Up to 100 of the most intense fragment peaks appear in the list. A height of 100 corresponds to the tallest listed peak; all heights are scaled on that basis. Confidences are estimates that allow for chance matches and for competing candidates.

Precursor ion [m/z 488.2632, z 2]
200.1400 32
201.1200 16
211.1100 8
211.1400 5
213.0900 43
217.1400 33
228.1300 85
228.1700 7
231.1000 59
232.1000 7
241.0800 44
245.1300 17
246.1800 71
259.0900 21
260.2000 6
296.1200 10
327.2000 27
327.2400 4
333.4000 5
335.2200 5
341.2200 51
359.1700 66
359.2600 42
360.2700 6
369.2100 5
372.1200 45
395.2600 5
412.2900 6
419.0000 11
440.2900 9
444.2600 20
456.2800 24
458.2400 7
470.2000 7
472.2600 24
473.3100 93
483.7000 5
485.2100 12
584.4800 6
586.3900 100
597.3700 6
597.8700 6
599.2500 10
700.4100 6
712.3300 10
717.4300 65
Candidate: EEMLNLVK, probability 99%
PTMs: none; Theoretical neutral mass: 974.5107 Da; Mass error: +1.2 ppm; Bond coverage: 5 of 7; Measured neutral mass: 974.512 Da; Termini: one end was not made by the enzyme; Residues whose order the peaks leave open: V7-K8
Explained peaks: y2-H2O (228.17), a2 (231.10), b2-H2O (241.08), int. ML (245.13), y2 (246.18), b2 (259.09), int. NLV (327.20), int. MLN (359.17), y3 (359.26), b3-H2O (372.12), y4-NH3 (456.28), int. MLNL (472.26), y4 (473.31), b4-H2O (485.21), y5 (586.39), b5-H2O (599.25), y6-NH3 (700.41), b6-H2O (712.33), y6 (717.43)

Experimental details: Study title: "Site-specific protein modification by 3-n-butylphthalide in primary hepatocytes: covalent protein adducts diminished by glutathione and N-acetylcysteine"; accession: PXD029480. Sample origin: Rattus norvegicus. Protease: trypsin. Tandem mass spectra were obtained on Q Exactive HF-X.